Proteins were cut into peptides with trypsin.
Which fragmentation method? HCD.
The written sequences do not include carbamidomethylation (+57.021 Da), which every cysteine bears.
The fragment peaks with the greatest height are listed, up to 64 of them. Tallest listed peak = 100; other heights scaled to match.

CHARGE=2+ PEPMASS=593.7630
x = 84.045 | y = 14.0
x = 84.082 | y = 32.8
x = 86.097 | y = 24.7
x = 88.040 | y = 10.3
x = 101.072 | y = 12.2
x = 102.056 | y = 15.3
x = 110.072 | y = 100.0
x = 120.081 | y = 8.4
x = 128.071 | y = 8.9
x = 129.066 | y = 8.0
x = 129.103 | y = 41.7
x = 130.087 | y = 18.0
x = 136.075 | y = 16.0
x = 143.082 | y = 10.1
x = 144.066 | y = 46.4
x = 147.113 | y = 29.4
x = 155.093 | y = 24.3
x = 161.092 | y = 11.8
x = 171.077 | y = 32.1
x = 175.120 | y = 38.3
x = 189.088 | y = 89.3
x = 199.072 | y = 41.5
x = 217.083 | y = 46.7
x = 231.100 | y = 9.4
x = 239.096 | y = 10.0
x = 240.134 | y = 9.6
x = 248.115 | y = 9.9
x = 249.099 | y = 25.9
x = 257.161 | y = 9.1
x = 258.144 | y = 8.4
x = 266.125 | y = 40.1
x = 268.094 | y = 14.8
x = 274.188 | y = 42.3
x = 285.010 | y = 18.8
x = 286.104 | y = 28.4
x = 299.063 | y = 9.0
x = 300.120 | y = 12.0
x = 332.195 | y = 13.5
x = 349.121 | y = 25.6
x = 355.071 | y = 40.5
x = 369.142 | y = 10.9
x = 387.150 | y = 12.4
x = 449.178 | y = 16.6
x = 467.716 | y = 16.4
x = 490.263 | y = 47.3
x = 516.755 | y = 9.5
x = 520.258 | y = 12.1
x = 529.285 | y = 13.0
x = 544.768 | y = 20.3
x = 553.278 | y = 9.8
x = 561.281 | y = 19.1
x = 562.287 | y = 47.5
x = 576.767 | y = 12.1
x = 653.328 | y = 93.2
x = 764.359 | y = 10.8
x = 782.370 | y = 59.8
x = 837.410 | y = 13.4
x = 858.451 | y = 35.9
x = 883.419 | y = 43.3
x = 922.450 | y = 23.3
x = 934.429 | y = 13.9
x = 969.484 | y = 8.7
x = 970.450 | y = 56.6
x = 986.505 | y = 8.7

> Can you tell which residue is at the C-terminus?
Arginine, R.

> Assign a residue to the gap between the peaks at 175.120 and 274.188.
Peak-to-peak difference 99.068; matches valine (V), residue mass 99.068.

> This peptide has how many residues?
Length: 10 residues.

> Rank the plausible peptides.
DTSTEYSEVR (confidence 0.99)

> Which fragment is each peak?
immonium E-H2O 84.05; a1 88.04; immonium E 102.06; immonium Y 136.08; y1 175.12; a2 189.09; b2-H2O 199.07; b2 217.08; y2-NH3 257.16; y2 274.19; b3-H2O 286.10; b4-H2O 387.15; y4 490.26; y5 653.33; y6-H2O 764.36; y6 782.37; y7 883.42; y8 970.45

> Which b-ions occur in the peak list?
b2.